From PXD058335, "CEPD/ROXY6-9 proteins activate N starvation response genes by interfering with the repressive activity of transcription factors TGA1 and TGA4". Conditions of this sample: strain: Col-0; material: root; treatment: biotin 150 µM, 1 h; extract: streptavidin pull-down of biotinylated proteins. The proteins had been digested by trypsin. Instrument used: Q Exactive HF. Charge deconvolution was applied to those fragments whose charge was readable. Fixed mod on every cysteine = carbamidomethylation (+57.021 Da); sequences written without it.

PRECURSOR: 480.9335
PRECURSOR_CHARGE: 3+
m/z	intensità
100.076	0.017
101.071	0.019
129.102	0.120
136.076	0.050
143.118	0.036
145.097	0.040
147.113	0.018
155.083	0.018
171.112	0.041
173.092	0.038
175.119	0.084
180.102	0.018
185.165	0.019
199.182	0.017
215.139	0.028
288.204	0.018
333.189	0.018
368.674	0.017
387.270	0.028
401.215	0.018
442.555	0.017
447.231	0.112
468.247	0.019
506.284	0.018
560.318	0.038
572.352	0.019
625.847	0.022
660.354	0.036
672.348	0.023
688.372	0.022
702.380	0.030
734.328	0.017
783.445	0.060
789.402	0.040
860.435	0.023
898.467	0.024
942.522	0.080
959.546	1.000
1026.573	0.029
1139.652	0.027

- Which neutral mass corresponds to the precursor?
  The calculation (m/z − 1.00728) × 3 returns 1439.779 Da.

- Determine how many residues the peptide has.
  13 amino acid residues.

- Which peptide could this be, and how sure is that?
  {"ATELKDPNGQVLR": "99%"}

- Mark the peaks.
  imm(Q) = 101.071, a2 = 145.097, b2-H2O = 155.083, b2 = 173.092, y1 = 175.119, y2 = 288.204, y3 = 387.270, y5 = 572.352, y11-H2O^2 = 625.847, y7 = 783.445, y8 = 898.467, y9 = 1026.573, y10 = 1139.652

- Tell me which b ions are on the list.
  b2.

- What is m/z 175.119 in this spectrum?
  The peak at m/z 175.119 is y1: the last residue (R), charge 1+.

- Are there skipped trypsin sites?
  Count: 1. Location: after K5.